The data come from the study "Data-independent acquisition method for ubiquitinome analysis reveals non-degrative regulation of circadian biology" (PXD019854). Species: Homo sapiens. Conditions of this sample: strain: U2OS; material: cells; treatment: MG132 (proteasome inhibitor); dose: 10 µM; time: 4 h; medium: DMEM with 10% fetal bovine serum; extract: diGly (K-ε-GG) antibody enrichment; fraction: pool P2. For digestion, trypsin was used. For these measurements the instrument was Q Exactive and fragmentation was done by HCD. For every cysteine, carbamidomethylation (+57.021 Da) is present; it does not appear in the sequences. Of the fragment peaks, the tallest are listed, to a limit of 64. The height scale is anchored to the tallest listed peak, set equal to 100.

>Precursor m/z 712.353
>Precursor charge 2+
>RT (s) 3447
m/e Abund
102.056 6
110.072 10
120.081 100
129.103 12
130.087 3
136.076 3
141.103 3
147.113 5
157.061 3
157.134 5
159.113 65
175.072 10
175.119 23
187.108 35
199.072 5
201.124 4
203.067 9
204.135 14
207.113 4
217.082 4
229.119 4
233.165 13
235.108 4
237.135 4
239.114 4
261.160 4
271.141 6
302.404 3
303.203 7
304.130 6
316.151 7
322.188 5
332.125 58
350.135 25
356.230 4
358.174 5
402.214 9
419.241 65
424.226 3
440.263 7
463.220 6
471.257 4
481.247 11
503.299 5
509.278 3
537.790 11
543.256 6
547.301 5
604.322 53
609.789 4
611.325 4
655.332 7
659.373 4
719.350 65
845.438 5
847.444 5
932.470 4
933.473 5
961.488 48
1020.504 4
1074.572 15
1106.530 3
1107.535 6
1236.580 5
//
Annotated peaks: imm. F (120.081), a2 (175.072), y1 (175.119), b2 (203.067), internal-SF-CO (207.113), internal-FL-CO (233.165), internal-SF (235.108), internal-FL (261.160), y2 (322.188), b3-H2O (332.125), b3 (350.135), internal-LK[GG] (356.230), internal-K[GG]D (358.174), y3-NH3 (402.214), y3 (419.241), b4 (463.220), internal-LK[GG]D (471.257), y7²⁺ (481.247), internal-FLK[GG] (503.299), y8²⁺ (537.790), b9-NH3²⁺ (543.256), y4 (547.301), y5 (604.322), y9²⁺ (611.325), y6 (719.350), y7 (961.488), y8 (1074.572)
Shortlist:
1. DSFLK[GG]DGQPFR	very high, 99%
Theoretical neutral mass: 1422.6892 Da; Share of listed intensity explained: 67%; Bond coverage: 9 of 10; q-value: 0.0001; From protein: Beta-galactosidase (GLB1, P16278); Protein's organism: Homo sapiens; Order taken from the database: D1-S2